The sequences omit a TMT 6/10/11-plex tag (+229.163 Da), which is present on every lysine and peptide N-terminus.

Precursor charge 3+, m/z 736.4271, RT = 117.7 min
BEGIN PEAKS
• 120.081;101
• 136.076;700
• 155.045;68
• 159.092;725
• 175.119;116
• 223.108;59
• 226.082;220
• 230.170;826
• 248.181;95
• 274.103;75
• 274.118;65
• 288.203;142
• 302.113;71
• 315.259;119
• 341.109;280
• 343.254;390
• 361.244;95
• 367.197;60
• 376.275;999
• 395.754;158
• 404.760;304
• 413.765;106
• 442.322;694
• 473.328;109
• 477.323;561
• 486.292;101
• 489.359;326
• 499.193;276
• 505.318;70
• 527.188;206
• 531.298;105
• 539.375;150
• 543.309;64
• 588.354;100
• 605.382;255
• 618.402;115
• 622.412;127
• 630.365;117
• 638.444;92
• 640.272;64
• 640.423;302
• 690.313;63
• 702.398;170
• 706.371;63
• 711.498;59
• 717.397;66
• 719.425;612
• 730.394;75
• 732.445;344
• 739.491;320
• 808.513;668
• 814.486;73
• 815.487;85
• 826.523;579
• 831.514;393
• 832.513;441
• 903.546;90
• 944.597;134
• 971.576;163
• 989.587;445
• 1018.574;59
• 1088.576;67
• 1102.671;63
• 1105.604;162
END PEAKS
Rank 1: LVPTVSYISDAINQTK
Confidence: almost certain, 99%
Could also be: none close
Modifications: only the fixed ones | Monoisotopic mass: 2206.2615 Da | Mass error: -0.9 ppm | Matched intensity: 63% | Bond coverage: 15 of 15 | Taxon: Drosophila melanogaster | Residues the ladder does not order: none
Peak assignments: immonium Y (136.08), tag ion (230.17), int(SDA) (274.10), a1 (315.26), b1 (343.25), y1 (376.28), b2 (442.32), y2 (477.32), b3 (539.38), y3-NH3 (588.35), y3 (605.38), b4-H2O (622.41), b4 (640.42), y4-NH3 (702.40), a5 (711.50), y4 (719.43), b5 (739.49), b6-H2O (808.51), y5-NH3 (815.49), b6 (826.52), y5 (832.51), y6 (903.55), b7-H2O (971.58), b7 (989.59), y7 (1018.57), y8-NH3 (1088.58), b8 (1102.67), y8 (1105.60)

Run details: The sample comes from Drosophila melanogaster. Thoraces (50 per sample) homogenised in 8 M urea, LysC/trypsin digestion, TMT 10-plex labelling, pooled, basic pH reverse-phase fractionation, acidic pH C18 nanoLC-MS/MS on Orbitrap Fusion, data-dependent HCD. Proteolysis was carried out with trypsin. The fragmentation method was HCD, and the measurements were made on Orbitrap Fusion.